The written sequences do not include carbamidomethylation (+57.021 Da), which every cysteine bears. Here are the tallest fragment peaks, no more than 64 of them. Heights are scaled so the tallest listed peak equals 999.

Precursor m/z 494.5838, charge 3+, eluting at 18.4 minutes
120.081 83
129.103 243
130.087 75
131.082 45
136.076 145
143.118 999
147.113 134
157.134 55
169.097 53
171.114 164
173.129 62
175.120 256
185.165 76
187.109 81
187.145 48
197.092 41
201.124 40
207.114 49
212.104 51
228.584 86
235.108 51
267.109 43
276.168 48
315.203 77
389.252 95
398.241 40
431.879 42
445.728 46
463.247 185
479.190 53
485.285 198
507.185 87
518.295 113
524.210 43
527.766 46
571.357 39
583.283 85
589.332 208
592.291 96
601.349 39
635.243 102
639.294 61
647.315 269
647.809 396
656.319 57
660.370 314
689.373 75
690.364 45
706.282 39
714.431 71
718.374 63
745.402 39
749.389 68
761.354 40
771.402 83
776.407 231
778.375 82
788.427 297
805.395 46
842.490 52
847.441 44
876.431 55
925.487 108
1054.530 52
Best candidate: GLQEEHQAAELTR, 0.99
PTMs: none
Monoisotopic mass: 1480.7270 Da
Precursor error: +1.7 ppm
Cleavages seen: 11 of 12
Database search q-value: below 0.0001
Source protein: Centrobin (CNTROB, Q8N137)
Residues: 259-271
Taxon: Homo sapiens
Ion assignments: 143.118 -> a2, 171.114 -> b2, 175.120 -> y1, 267.109 -> int(EH), 276.168 -> y2, 389.252 -> y3, 463.247 -> y8 2+, 518.295 -> y4, 524.210 -> int(QEEH), 527.766 -> y9 2+, 583.283 -> y10-H2O 2+, 589.332 -> y5, 592.291 -> y10 2+, 647.315 -> y11-H2O 2+, 647.809 -> y11-NH3 2+, 656.319 -> y11 2+, 660.370 -> y6, 771.402 -> y7-NH3, 788.427 -> y7, 925.487 -> y8, 1054.530 -> y9

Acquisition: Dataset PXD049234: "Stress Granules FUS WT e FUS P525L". Sample organism: Homo sapiens. The study characterises the protein content of stress granules in a neural human cell model carrying wild-type FUS or the ALS-linked FUS P525L mutant. Stress granules induced by arsenite were immunoprecipitated through GFP-tagged G3BP1, with beads-only controls, in triplicate. Recorded for this sample: material: stress granule immunoprecipitate; genotype: FUS wild type; treatment: anti-GFP pull-down (GFP-G3BP1); stress: sodium arsenite 0.5 mM. Protease used: trypsin. Precursors were fragmented using HCD; instrument: Orbitrap Exploris 480.